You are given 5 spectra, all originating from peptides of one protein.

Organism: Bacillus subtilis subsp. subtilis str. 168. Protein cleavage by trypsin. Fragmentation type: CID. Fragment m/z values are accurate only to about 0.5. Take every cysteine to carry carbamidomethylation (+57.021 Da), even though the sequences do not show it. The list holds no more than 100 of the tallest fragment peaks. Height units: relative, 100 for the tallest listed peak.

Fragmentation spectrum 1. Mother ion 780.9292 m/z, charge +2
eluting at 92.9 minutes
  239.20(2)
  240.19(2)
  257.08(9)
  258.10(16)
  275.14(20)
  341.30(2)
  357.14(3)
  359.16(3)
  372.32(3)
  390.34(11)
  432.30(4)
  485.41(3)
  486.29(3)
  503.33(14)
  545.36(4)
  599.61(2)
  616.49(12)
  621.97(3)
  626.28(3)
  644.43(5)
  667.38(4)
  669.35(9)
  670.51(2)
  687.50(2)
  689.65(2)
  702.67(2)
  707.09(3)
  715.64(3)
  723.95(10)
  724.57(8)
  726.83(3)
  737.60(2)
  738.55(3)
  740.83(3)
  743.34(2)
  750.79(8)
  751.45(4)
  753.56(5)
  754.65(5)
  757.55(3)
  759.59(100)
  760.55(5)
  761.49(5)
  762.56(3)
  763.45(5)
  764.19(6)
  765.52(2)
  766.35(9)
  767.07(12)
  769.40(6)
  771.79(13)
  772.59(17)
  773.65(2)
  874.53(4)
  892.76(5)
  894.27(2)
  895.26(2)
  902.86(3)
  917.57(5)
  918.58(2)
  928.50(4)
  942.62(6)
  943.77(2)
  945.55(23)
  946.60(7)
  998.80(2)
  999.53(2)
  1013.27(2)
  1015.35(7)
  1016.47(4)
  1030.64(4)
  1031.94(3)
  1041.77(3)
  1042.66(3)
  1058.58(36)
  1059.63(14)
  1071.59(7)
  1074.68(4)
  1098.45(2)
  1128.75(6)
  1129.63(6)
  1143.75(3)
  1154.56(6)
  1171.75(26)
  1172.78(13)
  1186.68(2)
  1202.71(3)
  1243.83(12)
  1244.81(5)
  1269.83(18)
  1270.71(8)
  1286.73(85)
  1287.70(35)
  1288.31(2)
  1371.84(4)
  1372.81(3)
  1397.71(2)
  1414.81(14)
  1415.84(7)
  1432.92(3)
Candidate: [Carbamyl]-ALGNNRLYILDQK
Chance of being right: 0.90
Alternative assignments: -
Assigned peaks:
257.08	a(3) or y(2)-H2O
258.10	y(2)-NH3
275.14	y(2)
372.32	y(3)-H2O
390.34	y(3)
486.29	y(4)-NH3
503.33	y(4)
616.49	y(5)
667.38	y(11)^2+
669.35	b(6)
670.51	b(6) iso1
723.95	y(12)^2+
765.52	b(7)-NH3
771.79	precursor-H2O^2+
874.53	y(7)-H2O
917.57	a(8)
928.50	b(8)-NH3
945.55	b(8)
946.60	b(8) iso1
1058.58	b(9)
1059.63	b(9) iso1
1143.75	a(10)
1171.75	b(10)
1172.78	b(10) iso1
1269.83	b(11)-NH3
1270.71	b(11)-NH3 iso1
1286.73	b(11)
1287.70	b(11) iso1
1397.71	b(12)-NH3
1414.81	b(12)
1415.84	b(12) iso1

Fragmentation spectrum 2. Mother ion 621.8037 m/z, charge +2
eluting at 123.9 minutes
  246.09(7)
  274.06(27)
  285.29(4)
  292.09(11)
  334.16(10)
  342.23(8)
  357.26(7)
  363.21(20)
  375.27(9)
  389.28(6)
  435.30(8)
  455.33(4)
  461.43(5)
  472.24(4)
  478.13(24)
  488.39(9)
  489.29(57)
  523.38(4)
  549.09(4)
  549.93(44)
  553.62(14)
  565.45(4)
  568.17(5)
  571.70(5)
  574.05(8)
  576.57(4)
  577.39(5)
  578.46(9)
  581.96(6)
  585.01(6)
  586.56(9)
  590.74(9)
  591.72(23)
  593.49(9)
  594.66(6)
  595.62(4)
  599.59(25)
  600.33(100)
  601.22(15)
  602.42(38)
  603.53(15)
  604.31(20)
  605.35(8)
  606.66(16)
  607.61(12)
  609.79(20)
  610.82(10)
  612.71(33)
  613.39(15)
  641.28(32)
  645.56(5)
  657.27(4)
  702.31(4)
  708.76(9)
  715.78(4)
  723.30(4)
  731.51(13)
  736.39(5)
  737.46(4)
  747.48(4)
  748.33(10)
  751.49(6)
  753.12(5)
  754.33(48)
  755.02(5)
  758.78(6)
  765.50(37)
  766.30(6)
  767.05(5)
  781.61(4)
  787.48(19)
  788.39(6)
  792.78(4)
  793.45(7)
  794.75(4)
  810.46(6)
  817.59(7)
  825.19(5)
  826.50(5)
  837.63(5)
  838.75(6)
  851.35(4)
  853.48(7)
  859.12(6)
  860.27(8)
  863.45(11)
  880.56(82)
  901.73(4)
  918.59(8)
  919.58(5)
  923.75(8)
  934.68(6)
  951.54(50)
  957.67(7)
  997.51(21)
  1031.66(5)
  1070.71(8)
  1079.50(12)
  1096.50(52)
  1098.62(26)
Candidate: [Carbamyl]-TFADYLNEVK
Chance of being right: 0.90
Alternative assignments: -
Assigned peaks:
292.09	b(2)
357.26	y(3)-H2O
363.21	b(3)
375.27	y(3)
472.24	y(4)-NH3
478.13	b(4)
489.29	y(4)
549.93	y(9)^2+
602.42	y(5)
603.53	y(5) iso1
612.71	precursor-H2O^2+
641.28	b(5)
736.39	b(6)-H2O
747.48	y(6)-H2O
754.33	b(6)
765.50	y(6)
851.35	b(7)-NH3
863.45	y(7)-NH3
880.56	y(7)
951.54	y(8)
997.51	b(8)
1079.50	b(9)-NH3
1096.50	b(9)
1098.62	y(9)

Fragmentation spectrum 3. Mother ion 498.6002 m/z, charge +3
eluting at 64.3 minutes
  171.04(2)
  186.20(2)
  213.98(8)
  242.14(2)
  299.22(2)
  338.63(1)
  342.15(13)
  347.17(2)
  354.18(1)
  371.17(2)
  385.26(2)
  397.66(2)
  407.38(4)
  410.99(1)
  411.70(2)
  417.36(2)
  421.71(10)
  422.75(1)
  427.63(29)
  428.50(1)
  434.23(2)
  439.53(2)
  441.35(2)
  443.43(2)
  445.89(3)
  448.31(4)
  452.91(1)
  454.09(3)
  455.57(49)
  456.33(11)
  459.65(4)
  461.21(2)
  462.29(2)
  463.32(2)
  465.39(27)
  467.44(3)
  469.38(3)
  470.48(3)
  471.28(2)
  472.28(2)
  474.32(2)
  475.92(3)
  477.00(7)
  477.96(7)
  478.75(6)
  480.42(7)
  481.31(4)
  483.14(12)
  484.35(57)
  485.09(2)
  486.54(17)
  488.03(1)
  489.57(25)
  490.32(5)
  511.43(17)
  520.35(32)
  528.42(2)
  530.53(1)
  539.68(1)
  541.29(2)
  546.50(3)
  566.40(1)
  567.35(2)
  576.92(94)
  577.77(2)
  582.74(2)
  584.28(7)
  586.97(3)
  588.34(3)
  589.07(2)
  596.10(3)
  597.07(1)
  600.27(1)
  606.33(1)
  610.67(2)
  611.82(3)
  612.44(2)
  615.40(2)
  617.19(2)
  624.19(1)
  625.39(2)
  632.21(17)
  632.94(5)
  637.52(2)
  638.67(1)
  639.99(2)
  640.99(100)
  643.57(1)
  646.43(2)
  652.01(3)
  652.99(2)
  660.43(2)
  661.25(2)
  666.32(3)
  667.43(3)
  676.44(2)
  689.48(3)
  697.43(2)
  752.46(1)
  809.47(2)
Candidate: [Carbamyl]-GIQLEPHPFERK
Chance of being right: 0.85
Alternative assignments: other (confidence 0.15)
Assigned peaks:
186.20	a(2)
213.98	b(2)
342.15	b(3)
407.38	y(6)^2+
421.71	y(10)-H2O^3+
427.63	y(10)^3+
455.57	y(7)^2+
465.39	y(11)^3+
511.43	y(8)-H2O^2+
520.35	y(8)^2+
576.92	y(9)^2+
584.28	b(5)
632.21	y(10)-H2O^2+ or y(10)-NH3^2+
640.99	y(10)^2+
676.44	y(5)

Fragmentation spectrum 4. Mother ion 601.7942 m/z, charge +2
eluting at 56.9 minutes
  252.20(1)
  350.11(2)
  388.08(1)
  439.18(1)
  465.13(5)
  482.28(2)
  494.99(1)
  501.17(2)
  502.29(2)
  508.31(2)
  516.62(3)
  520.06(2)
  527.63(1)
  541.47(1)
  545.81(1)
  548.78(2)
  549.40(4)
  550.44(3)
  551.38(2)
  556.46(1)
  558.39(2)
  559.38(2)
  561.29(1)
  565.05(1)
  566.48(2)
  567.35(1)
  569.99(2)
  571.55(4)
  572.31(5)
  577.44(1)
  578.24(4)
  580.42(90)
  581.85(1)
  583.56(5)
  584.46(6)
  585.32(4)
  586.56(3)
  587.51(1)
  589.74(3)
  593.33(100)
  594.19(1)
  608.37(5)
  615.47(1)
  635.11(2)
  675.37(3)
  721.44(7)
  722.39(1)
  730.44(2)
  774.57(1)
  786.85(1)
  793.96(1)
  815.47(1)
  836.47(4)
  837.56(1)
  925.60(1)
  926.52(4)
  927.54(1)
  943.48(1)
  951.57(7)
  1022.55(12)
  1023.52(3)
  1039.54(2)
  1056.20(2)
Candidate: [Carbamyl]-HADDLGYQLK
Chance of being right: 0.90
Alternative assignments: -
Assigned peaks:
350.11	b(3)-NH3
465.13	b(4)-NH3
482.28	b(4)
578.24	b(5)-NH3
608.37	y(5)
721.44	y(6)
722.39	y(6) iso1
836.47	y(7)
837.56	y(7) iso1
926.52	b(8)-NH3
927.54	b(8)-NH3 iso1
951.57	y(8)
1022.55	y(9)
1023.52	y(9) iso1

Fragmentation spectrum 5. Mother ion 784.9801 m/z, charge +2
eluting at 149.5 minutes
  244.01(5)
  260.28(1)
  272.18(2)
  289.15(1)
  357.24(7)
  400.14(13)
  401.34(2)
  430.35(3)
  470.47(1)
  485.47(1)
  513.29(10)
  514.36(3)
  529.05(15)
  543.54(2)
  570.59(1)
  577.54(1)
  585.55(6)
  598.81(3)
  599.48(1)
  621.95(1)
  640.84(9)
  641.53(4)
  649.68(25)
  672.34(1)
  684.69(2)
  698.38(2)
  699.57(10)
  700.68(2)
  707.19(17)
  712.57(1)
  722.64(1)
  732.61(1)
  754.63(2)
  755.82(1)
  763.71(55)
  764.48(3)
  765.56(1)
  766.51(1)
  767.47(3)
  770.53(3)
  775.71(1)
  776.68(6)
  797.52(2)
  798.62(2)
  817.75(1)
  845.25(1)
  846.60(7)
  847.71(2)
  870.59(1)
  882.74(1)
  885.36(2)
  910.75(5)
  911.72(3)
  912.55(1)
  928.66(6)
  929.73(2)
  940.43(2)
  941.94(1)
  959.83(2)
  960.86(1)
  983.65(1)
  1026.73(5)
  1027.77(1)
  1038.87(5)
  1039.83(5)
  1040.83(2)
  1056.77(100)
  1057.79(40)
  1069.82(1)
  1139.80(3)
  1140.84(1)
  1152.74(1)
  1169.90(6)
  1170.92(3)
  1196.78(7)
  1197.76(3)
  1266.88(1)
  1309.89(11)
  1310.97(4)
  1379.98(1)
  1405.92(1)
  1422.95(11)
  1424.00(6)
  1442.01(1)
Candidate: [Carbamyl]-IDQLPLFRIGLIK
Chance of being right: 0.90
Alternative assignments: -
Assigned peaks:
260.28	y(2)
272.18	b(2)
400.14	b(3)
401.34	b(3) iso1
430.35	y(4)
513.29	b(4)
514.36	b(4) iso1
529.05	y(9)^2+
543.54	y(5)
585.55	y(10)^2+
649.68	y(11)^2+
699.57	y(6)
700.68	y(6) iso1
707.19	y(12)^2+
846.60	y(7)
847.71	y(7) iso1
870.59	b(7)
959.83	y(8)
960.86	y(8) iso1
1026.73	b(8)
1027.77	b(8) iso1
1039.83	y(9)-NH3
1040.83	y(9)-NH3 iso1
1056.77	y(9)
1057.79	y(9) iso1
1139.80	b(9)
1140.84	b(9) iso1
1169.90	y(10)
1170.92	y(10) iso1
1196.78	b(10)
1197.76	b(10) iso1
1309.89	b(11)
1310.97	b(11) iso1
1422.95	b(12)
1424.00	b(12) iso1

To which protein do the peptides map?
Surfactin synthase subunit 1 (srfAA, P27206).